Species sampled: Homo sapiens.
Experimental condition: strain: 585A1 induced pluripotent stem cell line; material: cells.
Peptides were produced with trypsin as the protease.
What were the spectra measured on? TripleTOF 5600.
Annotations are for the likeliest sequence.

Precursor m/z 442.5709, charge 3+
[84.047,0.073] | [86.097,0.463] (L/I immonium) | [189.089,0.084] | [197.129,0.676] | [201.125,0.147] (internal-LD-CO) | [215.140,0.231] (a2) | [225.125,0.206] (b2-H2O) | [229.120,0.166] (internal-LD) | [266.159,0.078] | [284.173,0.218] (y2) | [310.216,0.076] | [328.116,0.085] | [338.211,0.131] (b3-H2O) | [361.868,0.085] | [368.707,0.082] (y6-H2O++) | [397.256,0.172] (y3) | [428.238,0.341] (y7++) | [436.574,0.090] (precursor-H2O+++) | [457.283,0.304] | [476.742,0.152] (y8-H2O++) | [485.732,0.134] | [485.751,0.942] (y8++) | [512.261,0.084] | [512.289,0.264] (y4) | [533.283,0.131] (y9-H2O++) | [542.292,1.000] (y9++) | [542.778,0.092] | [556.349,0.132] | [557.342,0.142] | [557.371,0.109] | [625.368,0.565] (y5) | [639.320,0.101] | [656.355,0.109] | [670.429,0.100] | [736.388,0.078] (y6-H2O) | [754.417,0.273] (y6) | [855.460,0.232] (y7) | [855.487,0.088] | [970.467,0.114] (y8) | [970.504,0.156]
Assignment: ELLDTELDLHK
Confidence: 0.99
Other possibilities: none in contention
Mods: none; Calculated mass: 1324.6874 Da; Precursor error: +2.6 ppm; Matched intensity: 69%; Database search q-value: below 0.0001; Precursor neutral mass: 1324.691 Da